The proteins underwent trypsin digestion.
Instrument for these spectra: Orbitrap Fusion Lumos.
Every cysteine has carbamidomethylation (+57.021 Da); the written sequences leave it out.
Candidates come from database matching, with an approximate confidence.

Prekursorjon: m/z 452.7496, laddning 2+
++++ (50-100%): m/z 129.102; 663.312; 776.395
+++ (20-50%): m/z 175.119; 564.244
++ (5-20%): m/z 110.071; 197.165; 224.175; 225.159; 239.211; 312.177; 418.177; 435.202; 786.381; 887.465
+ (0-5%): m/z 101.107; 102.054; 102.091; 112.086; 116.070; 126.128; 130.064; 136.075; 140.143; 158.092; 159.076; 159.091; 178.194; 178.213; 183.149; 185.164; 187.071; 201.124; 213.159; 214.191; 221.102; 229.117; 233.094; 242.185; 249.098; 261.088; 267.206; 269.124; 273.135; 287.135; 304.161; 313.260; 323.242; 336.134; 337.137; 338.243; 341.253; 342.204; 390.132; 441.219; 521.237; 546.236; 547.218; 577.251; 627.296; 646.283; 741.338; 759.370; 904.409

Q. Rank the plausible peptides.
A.
- KLVEMER (prob. 99%)

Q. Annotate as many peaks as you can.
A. [(175.119, "y1 +R"), (304.161, "y2 +E"), (435.202, "y3 +M"), (564.244, "y4 +E"), (663.312, "y5 +V"), (776.395, "y6 +L"), (242.185, "b2 +KL"), (341.253, "b3 +V"), (158.092, "y1-NH3"), (287.135, "y2-NH3"), (418.177, "y3-NH3"), (546.236, "y4-H2O"), (547.218, "y4-NH3"), (646.283, "y5-NH3"), (759.370, "y6-NH3"), (224.175, "b2-H2O"), (225.159, "b2-NH3"), (323.242, "b3-H2O"), (101.107, "a1"), (214.191, "a2"), (313.260, "a3"), (185.164, "int(LV-CO)"), (201.124, "int(VE-CO)"), (213.159, "int(LV)"), (229.117, "int(VE)"), (233.094, "int(EM-CO)"), (261.088, "int(EM)"), (342.204, "int(LVE)"), (390.132, "int(EME)"), (102.054, "imm. E"), (112.086, "imm. R-NH3")]